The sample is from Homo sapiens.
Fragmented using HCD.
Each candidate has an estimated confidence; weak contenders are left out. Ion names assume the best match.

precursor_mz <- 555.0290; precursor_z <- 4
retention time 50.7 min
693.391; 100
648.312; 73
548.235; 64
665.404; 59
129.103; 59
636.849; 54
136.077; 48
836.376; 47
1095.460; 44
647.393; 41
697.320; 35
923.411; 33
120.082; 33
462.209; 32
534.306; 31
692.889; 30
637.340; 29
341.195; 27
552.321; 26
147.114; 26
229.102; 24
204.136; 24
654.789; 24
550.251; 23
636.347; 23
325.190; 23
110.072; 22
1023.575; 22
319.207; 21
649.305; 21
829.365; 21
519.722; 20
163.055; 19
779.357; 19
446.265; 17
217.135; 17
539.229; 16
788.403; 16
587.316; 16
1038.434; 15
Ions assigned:
110.072  imm H
120.082  imm F
129.103  y1-H2O+
136.077  imm Y
147.114  y1+
204.136  y2+
341.195  y3+
446.265  b8-H2O++
462.209  y9++
519.722  y10++
534.306  b5-H2O+
539.229  y11-H2O++
548.235  y11++
552.321  b5+
647.393  b6-H2O+
648.312  y6+
654.789  y14++
665.404  b6+
779.357  y7+
836.376  y8+
923.411  y9+
1023.575  b10+
1038.434  y10+
1095.460  y11+
Possible identities:
1. ITLHSLPFGGVGN[+0.9840]SGMGSYHGK	0.99
Calculated mass: 2216.0684 Da
Precursor mass error: +8.3 ppm
Backbone bonds with an ion: 13 of 21
Organism: Homo sapiens
Observed mass: 2216.087 Da
Order not fixed by the main ion series: I1-S5, P7-F8, G17-Y19